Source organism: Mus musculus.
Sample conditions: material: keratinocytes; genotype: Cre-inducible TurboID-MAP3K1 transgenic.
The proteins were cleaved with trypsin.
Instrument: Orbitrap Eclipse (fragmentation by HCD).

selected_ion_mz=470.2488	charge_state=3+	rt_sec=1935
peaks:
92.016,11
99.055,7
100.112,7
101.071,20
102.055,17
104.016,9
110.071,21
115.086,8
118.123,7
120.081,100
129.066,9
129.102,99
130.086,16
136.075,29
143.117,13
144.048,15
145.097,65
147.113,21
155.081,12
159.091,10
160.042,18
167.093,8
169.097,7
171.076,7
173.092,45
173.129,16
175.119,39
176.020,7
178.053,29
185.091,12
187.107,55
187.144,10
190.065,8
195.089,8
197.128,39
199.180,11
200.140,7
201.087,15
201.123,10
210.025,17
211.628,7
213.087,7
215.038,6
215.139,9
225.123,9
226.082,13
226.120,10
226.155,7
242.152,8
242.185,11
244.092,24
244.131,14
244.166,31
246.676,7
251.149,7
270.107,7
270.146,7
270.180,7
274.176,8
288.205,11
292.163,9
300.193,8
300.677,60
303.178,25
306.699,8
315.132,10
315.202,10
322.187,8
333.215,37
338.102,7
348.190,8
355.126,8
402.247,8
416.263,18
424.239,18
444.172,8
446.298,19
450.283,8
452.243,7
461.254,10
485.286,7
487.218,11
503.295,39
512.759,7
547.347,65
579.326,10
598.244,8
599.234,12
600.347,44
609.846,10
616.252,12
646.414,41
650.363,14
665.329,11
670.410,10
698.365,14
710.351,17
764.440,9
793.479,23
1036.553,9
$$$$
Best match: TAAENEFVTLK[Carboxymethyl]K, 0.75
Observed mass: 1407.725 Da
Fragment assignments: [(147.11, "y1"), (333.22, "y2"), (446.30, "y3"), (547.35, "y4"), (274.18, "y4^2"), (646.41, "y5"), (793.48, "y6"), (1036.55, "y8"), (173.09, "b2"), (244.13, "b3"), (487.22, "b5"), (616.25, "b6"), (129.10, "y1-H2O"), (130.09, "y1-NH3"), (215.14, "y3-NH3^2"), (315.20, "y5-NH3^2"), (155.08, "b2-H2O"), (226.12, "b3-H2O"), (598.24, "b6-H2O"), (599.23, "b6-NH3"), (145.10, "a2"), (315.13, "int AEN"), (348.19, "int FVT"), (444.17, "int AENE"), (102.06, "immonium E"), (120.08, "immonium F")]